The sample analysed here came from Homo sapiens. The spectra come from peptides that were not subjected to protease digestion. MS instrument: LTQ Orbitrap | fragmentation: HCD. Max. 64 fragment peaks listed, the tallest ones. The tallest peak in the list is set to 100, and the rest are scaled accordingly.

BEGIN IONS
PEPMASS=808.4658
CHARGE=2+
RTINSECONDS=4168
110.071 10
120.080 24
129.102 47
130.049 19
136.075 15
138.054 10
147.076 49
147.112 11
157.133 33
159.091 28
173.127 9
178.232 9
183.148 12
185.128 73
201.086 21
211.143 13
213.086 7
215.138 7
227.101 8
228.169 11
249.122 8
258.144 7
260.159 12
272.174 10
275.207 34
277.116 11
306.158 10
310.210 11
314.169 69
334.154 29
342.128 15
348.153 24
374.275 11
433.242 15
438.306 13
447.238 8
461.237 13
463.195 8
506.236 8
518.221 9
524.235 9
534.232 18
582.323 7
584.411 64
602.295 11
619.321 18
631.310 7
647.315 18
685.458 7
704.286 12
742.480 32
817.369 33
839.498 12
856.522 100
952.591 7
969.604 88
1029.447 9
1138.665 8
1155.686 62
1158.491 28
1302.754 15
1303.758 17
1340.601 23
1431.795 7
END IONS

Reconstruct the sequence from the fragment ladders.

The precursor sits at m/z 808.4658 with charge 2+, so the neutral mass is 1614.917 Da.

y ladder, starting at 19.018 for water plus a proton, read from the C-terminus:
y1 147.112: +128.094 = K
y2 275.207: +128.095 = K
y3 374.275: +99.068 = V
y5 584.411: +210.136 = a gap consistent with L/I + P
y6 685.458: +101.047 = T
y7 742.480: +57.022 = G
y8 856.522: +114.042 = N
y9 969.604: +113.082 = L/I
y10 1155.686: +186.082 = W
y11 1302.754: +147.068 = F
y12 1431.795: +129.041 = E
From: last y ion; to: whole peptide (MH+); difference: 184.13 = a gap consistent with A + L/I

The b series goes from the N-terminus, and its starting value is a proton (1.007):
b2 185.128: +184.121 = a gap consistent with A + L/I
b3 314.169: +129.041 = E
b4 461.237: +147.068 = F
b5 647.315: +186.078 = W

From these steps alone: {184.121}EFWLNGT{210.136}VKK. Leu and Ile weigh the same, so both are written L.

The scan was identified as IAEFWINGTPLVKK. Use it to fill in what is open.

- IA: calculated 184.121, observed 184.121
- PL: calculated 210.137, observed 210.136
The whole peptide comes to 1614.913 Da, against 1614.917 measured.

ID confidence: secure
Marked peaks:
immonium F	120.080
y1-H2O	129.102
y1	147.112
a2	157.133
immonium W	159.091
b2	185.128
internal AE	201.086
internal VK	228.169
internal EF-CO	249.122
y2	275.207
internal EF	277.116
internal FW-CO	306.158
internal PLV	310.210
b3	314.169
internal FW	334.154
internal AEF	348.153
y3	374.275
a4	433.242
internal PLVK	438.306
internal FWI	447.238
b4	461.237
internal EFW	463.195
internal AEFW	534.232
y5	584.411
a5	619.321
b5	647.315
y6	685.458
y7	742.480
y8-NH3	839.498
y8	856.522
y9	969.604
y10-NH3	1138.665
y10	1155.686
y11	1302.754
y11+i	1303.758
y12	1431.795
Likely also present: LPEYQGEPDEISIQ, 2+, precursor 809.39. Ions: y1 147.076, b2 211.143, y2 260.159, b5 631.310, b7 817.369, b9 1029.447, b10 1158.491